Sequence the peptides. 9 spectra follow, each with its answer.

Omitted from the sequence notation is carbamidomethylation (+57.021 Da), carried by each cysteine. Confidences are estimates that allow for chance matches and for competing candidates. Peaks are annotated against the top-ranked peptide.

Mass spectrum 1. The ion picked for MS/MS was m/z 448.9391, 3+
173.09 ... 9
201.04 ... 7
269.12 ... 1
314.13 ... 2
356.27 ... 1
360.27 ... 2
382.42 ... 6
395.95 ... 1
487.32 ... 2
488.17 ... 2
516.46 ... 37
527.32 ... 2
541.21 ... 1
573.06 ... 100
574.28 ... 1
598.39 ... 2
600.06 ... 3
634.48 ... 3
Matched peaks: 488.17 -> y9²⁺ | 516.46 -> y10²⁺ | 573.06 -> y11²⁺ | 382.42 -> y11³⁺ | 201.04 -> b2 | 173.09 -> a2
Match: SLLGALM[Oxidation]GIGLKR
ID confidence: 0.90
Elemental formula: C59H109N17O16S

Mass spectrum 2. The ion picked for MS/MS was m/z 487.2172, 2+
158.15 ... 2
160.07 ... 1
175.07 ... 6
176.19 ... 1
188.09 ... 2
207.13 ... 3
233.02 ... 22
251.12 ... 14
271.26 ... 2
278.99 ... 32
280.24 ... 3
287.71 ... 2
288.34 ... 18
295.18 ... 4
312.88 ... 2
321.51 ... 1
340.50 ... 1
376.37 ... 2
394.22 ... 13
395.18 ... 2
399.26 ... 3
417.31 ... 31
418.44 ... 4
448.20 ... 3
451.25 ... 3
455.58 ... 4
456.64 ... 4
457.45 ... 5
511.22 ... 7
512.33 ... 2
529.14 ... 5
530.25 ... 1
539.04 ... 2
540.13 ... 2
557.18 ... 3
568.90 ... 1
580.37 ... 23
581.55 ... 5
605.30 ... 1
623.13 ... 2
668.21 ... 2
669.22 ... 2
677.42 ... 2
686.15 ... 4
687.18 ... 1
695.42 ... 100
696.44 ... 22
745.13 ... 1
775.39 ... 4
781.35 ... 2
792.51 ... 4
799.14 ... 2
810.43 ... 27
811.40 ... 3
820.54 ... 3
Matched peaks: 175.07 -> y1 | 288.34 -> y2 | 417.31 -> y3 | 580.37 -> y4 | 695.42 -> y5 | 810.43 -> y6 | 278.99 -> b2 | 394.22 -> b3 | 557.18 -> b4 | 686.15 -> b5 | 271.26 -> y2-NH3 | 399.26 -> y3-H2O | 792.51 -> y6-H2O | 668.21 -> b5-H2O | 251.12 -> a2 | 395.18 -> b3 isotope | 418.44 -> y3 isotope | 581.55 -> y4 isotope | 687.18 -> b5 isotope | 696.44 -> y5 isotope | 811.40 -> y6 isotope
Match: YDDYELR
ID confidence: 0.99
Elemental formula: C43H60N10O16

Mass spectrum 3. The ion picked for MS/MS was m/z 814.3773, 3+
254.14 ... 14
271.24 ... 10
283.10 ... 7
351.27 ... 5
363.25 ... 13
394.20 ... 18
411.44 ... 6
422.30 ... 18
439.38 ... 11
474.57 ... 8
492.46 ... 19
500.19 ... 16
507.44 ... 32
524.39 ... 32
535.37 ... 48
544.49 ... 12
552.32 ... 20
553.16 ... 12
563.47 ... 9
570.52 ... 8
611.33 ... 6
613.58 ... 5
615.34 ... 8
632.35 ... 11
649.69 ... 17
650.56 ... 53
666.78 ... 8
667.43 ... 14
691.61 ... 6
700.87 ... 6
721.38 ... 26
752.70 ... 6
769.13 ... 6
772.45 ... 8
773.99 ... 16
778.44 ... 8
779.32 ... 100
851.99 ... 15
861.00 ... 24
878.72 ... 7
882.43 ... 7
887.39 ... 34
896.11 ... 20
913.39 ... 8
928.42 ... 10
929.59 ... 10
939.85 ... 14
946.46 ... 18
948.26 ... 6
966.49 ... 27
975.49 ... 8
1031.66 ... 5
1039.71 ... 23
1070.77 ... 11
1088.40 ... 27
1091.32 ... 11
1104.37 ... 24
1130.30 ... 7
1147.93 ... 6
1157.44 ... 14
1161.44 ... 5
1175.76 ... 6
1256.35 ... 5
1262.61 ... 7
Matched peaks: 363.25 -> y3 | 492.46 -> y4 | 563.47 -> y5 | 650.56 -> y6 | 721.38 -> y7 | 946.46 -> b9 | 1088.40 -> b11 | 1175.76 -> b12 | 1262.61 -> b13 | 861.00 -> b17²⁺ | 939.85 -> b19²⁺ | 975.49 -> b20²⁺ | 1104.37 -> b22²⁺ | 1161.44 -> y11-H2O | 928.42 -> b9-H2O | 851.99 -> b17-H2O²⁺ | 887.39 -> b18-H2O²⁺ | 966.49 -> b20-H2O²⁺ | 1157.44 -> y23²⁺ or b12-H2O
Match: QISSSSEQVAASSEELSASAEESK
ID confidence: 0.90
Elemental formula: C97H161N27O46

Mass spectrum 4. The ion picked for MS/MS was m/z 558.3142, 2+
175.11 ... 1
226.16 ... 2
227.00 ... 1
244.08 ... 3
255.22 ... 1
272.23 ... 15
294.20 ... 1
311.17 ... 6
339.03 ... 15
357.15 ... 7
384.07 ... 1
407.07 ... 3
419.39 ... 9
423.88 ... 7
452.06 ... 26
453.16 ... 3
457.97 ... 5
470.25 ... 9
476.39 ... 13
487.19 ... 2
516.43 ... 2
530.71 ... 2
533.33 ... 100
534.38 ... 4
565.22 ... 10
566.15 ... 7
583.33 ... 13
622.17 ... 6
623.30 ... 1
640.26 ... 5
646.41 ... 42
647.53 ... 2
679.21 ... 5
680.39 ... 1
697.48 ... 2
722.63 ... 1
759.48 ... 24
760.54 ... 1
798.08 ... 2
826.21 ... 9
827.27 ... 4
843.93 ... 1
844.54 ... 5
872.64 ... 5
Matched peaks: 272.23 -> y2 | 419.39 -> y3 | 476.39 -> y4 | 533.33 -> y5 | 646.41 -> y6 | 759.48 -> y7 | 872.64 -> y8 | 244.08 -> b2 | 357.15 -> b3 | 470.25 -> b4 | 583.33 -> b5 | 640.26 -> b6 | 697.48 -> b7 | 844.54 -> b8 | 516.43 -> y5-NH3 | 339.03 -> b3-H2O | 452.06 -> b4-H2O | 565.22 -> b5-H2O | 534.38 -> y5 isotope | 647.53 -> y6 isotope | 760.54 -> y7 isotope
Match: ENILLGGFPR
ID confidence: 0.99
Elemental formula: C51H82N14O14

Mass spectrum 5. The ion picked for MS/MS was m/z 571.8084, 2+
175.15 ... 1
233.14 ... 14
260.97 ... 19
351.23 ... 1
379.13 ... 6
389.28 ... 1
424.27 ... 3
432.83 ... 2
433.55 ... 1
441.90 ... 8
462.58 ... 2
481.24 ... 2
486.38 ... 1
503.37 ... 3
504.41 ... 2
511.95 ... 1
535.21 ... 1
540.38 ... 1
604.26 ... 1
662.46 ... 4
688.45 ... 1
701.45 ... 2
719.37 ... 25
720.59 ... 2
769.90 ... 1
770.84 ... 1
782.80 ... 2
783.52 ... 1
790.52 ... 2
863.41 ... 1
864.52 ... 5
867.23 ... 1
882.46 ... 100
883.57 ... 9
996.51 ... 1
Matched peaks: 389.28 -> y3 | 662.46 -> y6 | 719.37 -> y7 | 882.46 -> y8 | 441.90 -> y8²⁺ | 260.97 -> b2 | 424.27 -> b3 | 996.51 -> b9 | 864.52 -> y8-H2O | 432.83 -> y8-H2O²⁺ | 233.14 -> a2 | 883.57 -> y8 isotope
Match: FLYGSSVIEK
ID confidence: 0.99
Elemental formula: C54H83N11O16

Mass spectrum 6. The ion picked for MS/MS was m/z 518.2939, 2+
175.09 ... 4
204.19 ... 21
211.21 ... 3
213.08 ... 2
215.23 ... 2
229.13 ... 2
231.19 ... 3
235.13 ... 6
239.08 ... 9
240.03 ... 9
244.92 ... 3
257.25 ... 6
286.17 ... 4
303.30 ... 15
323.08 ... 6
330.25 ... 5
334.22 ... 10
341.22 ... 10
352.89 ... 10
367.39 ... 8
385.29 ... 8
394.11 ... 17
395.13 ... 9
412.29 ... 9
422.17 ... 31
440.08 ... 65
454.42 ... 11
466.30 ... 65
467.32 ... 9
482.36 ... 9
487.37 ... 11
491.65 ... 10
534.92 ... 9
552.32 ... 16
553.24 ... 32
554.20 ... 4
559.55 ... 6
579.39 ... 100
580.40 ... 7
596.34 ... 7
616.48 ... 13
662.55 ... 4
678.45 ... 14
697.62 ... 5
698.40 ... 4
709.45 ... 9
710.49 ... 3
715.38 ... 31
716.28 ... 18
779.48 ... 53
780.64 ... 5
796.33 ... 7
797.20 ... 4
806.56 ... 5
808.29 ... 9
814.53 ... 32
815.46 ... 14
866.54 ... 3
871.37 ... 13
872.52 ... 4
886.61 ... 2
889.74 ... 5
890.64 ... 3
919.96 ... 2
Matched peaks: 204.19 -> y2 | 303.30 -> y3 | 466.30 -> y4 | 579.39 -> y5 | 678.45 -> y6 | 779.48 -> y7 | 454.42 -> y8²⁺ | 257.25 -> b2 | 286.17 -> y3-NH3 | 239.08 -> b2-H2O | 240.03 -> b2-NH3 | 341.22 -> b3-NH3 | 552.32 -> b5-H2O | 715.38 -> b6-H2O | 814.53 -> b7-H2O | 229.13 -> a2 | 330.25 -> a3 | 467.32 -> y4 isotope | 580.40 -> y5 isotope | 716.28 -> b6-H2O isotope | 780.64 -> y7 isotope
Match: QQTVIYVGK
ID confidence: 0.99
Elemental formula: C47H78N12O14

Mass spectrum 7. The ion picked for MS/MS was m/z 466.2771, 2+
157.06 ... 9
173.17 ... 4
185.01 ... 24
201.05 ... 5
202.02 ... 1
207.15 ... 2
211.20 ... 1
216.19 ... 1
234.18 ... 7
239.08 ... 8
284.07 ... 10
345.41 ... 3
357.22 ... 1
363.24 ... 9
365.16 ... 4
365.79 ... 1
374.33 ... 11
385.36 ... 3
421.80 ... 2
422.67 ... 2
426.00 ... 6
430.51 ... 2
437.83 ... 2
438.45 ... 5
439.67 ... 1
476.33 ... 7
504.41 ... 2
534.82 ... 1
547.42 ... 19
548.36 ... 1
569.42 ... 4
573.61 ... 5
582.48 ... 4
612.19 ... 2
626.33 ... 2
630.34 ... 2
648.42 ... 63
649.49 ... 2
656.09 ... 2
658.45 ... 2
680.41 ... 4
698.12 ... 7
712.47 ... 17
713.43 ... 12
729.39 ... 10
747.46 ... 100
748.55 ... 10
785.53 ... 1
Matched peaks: 234.18 -> y2 | 363.24 -> y3 | 476.33 -> y4 | 239.08 -> y4²⁺ | 547.42 -> y5 | 648.42 -> y6 | 747.46 -> y7 | 374.33 -> y7²⁺ | 185.01 -> b2 | 284.07 -> b3 | 385.36 -> b4 | 569.42 -> b6 | 729.39 -> y7-H2O | 438.45 -> b5-H2O | 680.41 -> b7-H2O | 157.06 -> a2 | 548.36 -> y5 isotope | 649.49 -> y6 isotope | 748.55 -> y7 isotope
Match: ALVTALESK
ID confidence: 0.99
Elemental formula: C41H74N10O14

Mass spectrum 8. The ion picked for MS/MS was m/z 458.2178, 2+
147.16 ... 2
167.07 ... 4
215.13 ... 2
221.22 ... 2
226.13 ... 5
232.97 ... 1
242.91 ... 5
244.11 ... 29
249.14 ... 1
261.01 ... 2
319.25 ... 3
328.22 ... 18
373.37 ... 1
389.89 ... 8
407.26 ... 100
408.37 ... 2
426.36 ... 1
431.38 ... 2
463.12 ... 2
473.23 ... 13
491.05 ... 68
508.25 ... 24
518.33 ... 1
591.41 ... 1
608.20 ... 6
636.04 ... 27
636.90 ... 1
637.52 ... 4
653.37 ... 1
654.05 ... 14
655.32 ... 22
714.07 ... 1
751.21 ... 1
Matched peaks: 147.16 -> y1 | 244.11 -> y2 | 407.26 -> y3 | 508.25 -> y4 | 655.32 -> y5 | 328.22 -> y5²⁺ | 226.13 -> y2-H2O | 319.25 -> y5-H2O²⁺ | 408.37 -> y3 isotope
Match: EMFTYPK
ID confidence: 0.99
Elemental formula: C43H62N8O12S

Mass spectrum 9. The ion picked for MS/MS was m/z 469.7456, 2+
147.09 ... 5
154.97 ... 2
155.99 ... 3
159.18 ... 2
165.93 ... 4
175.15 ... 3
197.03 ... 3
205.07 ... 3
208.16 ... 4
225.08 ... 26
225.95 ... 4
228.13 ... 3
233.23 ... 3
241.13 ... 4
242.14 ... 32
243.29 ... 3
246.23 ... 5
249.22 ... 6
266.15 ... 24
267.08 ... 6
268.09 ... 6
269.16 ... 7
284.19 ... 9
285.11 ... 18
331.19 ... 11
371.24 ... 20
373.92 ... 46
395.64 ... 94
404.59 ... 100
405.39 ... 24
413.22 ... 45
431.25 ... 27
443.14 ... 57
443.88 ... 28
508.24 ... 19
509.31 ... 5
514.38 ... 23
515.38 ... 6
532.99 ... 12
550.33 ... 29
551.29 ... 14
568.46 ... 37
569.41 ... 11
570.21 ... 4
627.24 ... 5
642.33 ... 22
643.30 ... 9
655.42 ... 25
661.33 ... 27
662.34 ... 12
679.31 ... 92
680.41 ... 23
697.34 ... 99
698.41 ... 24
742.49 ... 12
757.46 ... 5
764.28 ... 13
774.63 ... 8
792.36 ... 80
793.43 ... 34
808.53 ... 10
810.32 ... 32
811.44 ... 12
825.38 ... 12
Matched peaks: 147.09 -> y1 | 284.19 -> y2 | 431.25 -> y3 | 568.46 -> y4 | 697.34 -> y5 | 825.38 -> y6 | 242.14 -> b2 | 371.24 -> b3 | 508.24 -> b4 | 655.42 -> b5 | 792.36 -> b6 | 266.15 -> y2-H2O | 550.33 -> y4-H2O | 225.08 -> b2-NH3 | 413.22 -> y3-H2O or y6²⁺ | 509.31 -> b4 isotope | 569.41 -> y4 isotope | 698.41 -> y5 isotope | 793.43 -> b6 isotope
Match: IQEHFHK
ID confidence: 0.99
Elemental formula: C43H63N13O11

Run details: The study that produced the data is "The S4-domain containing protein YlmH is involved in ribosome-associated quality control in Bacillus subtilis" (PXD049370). In terms of species, the sample is from Bacillus subtilis subsp. subtilis str. 168. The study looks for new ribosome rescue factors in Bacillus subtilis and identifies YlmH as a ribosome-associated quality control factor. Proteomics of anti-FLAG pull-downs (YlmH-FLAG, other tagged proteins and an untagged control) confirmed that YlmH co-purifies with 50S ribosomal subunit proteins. The proteins underwent trypsin digestion. The mass spectrometer was Q Exactive Plus. MS2 resolution: low (0.5 m/z tolerance).